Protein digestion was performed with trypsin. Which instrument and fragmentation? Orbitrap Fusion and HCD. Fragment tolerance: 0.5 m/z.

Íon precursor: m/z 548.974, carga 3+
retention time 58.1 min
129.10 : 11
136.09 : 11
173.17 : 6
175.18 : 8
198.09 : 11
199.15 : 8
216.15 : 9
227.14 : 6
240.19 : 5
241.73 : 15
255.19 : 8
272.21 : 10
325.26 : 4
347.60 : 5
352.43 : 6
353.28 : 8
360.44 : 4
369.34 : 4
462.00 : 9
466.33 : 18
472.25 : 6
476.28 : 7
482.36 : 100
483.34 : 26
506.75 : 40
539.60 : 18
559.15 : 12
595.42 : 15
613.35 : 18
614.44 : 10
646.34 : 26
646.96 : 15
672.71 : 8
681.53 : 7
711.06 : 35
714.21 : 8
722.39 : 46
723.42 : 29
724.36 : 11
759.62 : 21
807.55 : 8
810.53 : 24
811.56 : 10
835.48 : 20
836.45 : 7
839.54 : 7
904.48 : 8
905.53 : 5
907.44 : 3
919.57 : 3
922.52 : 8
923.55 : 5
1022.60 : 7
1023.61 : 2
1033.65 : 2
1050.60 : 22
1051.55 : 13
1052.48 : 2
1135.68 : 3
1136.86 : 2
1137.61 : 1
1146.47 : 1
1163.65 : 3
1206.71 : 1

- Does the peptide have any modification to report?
  No, none.

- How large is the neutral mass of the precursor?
  1643.900 Da, the result of (m/z minus 1.00728) times 3.

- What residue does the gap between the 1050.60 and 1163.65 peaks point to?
  Spacing 113.05 -> leucine or isoleucine (L/I), residue mass 113.08.

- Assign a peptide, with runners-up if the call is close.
  LRSDSYISQLPLPR (very high)

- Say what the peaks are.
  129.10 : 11 none
136.09 : 11 Imm-Y
173.17 : 6 none
175.18 : 8 y1
198.09 : 11 none
199.15 : 8 none
216.15 : 9 none
227.14 : 6 none
240.19 : 5 none
241.73 : 15 y4++
255.19 : 8 y2-NH3
272.21 : 10 y2
325.26 : 4 none
347.60 : 5 none
352.43 : 6 none
353.28 : 8 none
360.44 : 4 none
369.34 : 4 none
462.00 : 9 b8++
466.33 : 18 none
472.25 : 6 b4
476.28 : 7 none
482.36 : 100 y4
483.34 : 26 y4 isotope
506.75 : 40 none
539.60 : 18 none
559.15 : 12 none
595.42 : 15 y5
613.35 : 18 none
614.44 : 10 none
646.34 : 26 none
646.96 : 15 none
672.71 : 8 none
681.53 : 7 none
711.06 : 35 none
714.21 : 8 none
722.39 : 46 b6
723.42 : 29 none
724.36 : 11 none
759.62 : 21 none
807.55 : 8 none
810.53 : 24 y7
811.56 : 10 y7 isotope
835.48 : 20 b7
836.45 : 7 b7 isotope
839.54 : 7 none
904.48 : 8 b8-H2O
905.53 : 5 none
907.44 : 3 none
919.57 : 3 none
922.52 : 8 b8
923.55 : 5 none
1022.60 : 7 none
1023.61 : 2 none
1033.65 : 2 none
1050.60 : 22 b9
1051.55 : 13 b9 isotope
1052.48 : 2 none
1135.68 : 3 none
1136.86 : 2 none
1137.61 : 1 none
1146.47 : 1 none
1163.65 : 3 b10
1206.71 : 1 none